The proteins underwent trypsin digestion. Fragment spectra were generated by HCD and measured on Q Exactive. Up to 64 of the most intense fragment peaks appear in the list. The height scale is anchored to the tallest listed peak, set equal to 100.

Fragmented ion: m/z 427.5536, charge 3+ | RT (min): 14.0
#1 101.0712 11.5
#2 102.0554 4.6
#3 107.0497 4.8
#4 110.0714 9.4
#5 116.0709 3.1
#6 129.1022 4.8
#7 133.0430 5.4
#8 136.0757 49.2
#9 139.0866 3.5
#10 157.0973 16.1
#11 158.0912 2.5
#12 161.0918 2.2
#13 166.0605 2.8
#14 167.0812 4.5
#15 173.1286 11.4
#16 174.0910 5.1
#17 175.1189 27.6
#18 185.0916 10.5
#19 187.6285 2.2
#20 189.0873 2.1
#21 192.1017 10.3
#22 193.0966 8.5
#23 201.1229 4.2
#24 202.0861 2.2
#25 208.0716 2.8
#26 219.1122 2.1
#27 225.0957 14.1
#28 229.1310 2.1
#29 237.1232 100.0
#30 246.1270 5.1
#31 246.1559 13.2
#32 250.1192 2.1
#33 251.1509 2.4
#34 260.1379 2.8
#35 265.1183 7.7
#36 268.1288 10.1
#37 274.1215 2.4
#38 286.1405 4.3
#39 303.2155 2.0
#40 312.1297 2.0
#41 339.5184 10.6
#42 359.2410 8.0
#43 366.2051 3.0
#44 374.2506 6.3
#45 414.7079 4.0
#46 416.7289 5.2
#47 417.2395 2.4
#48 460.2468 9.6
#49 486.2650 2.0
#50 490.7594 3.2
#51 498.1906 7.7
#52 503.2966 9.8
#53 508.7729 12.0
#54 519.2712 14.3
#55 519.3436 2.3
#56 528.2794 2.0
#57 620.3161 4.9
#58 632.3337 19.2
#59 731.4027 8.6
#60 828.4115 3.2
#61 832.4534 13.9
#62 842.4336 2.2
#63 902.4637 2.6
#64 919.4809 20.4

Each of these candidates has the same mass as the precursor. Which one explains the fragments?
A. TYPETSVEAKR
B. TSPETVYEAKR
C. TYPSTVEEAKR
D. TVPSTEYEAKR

TYPSTVEEAKR, candidate C.

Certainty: secure, 99%
Assignments:
102.06 → E immonium
136.08 → Y immonium
157.10 → internal-PS-CO
158.09 → y1-NH3
161.09 → internal-ST-CO
167.08 → internal-PS-H2O
173.13 → internal-TV-CO
175.12 → y1
185.09 → internal-PS
187.63 → y3^2
189.09 → internal-ST
201.12 → internal-TV
237.12 → a2
265.12 → b2
268.13 → internal-PST-H2O
286.14 → internal-PST
303.22 → y2
339.52 → y9^3
366.21 → y6^2
374.25 → y3
416.73 → y7^2
460.25 → y8^2
486.27 → y4-NH3
503.30 → y4
508.77 → y9^2
632.33 → y5
731.40 → y6
832.45 → y7
902.46 → y8-NH3
919.48 → y8